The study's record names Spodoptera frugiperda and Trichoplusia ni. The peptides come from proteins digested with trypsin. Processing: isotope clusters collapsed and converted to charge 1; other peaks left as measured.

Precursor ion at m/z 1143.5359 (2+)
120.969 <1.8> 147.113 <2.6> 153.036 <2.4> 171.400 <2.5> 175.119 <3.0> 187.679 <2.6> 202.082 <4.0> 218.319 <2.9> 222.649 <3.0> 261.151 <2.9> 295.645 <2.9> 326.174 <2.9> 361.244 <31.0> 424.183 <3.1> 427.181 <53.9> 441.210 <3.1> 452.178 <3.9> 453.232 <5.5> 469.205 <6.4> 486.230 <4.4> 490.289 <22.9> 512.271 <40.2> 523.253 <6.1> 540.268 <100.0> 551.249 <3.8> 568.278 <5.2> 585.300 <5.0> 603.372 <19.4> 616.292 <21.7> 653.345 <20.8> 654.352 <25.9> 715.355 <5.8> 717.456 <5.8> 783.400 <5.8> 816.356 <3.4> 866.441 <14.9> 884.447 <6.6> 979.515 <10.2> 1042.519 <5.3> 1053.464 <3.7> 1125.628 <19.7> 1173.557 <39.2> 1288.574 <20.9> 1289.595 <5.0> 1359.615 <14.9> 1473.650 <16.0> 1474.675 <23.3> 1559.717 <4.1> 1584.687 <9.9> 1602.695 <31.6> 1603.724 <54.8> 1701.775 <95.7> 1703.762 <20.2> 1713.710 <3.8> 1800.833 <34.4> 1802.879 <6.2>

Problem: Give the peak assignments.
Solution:
mz,ion
175.119,y(1)
453.232,y(3)
469.205,b(5)-NH3
486.230,b(5)
568.278,b(6)-NH3
585.300,b(6)
616.292,y(4)
715.355,y(5)
1042.519,y(8)
1173.557,y(9)
1288.574,y(10)
1359.615,y(11)
1473.650,y(12)
1584.687,y(13)-H2O
1602.695,y(13)
1701.775,y(14)
1800.833,y(15)

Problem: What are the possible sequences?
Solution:
- GNSNLVVENADMNNVVYMFR, probability 0.99

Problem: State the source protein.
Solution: Adenylyl cyclase-associated protein (LOC113502194, A0A7E5WFG4, Trichoplusia ni), residues 401 to 420.

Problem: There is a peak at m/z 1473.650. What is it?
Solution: The signal at m/z 1473.650 is annotated y(12): the last 12 residues (NADMNNVVYMFR), charge 1+.

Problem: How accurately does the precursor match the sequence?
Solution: With a calculated m/z of 1143.5357, the error comes to +0.2 ppm.

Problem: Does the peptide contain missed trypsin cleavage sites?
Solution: No site was missed.